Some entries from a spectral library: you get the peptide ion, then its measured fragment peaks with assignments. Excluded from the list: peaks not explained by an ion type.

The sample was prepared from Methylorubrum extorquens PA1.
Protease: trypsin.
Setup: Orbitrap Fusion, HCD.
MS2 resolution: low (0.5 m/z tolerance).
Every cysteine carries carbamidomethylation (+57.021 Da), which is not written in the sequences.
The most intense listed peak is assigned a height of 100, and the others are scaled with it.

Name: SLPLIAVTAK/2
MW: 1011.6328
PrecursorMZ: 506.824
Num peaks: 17
147.14 6 y1
173.11 39 a2
183.21 19 b2-H2O
201.15 13 b2
218.25 4 y2
301.28 3 y3-H2O
319.24 8 y3
406.80 100 y8++
489.20 22 y5
584.51 3 y6-H2O
602.52 39 y6
603.53 11 y6 13C
694.45 28 b7
715.61 17 y7
716.62 4 y7 13C
812.67 19 y8
813.68 4 y8 13C
Probability: 0.99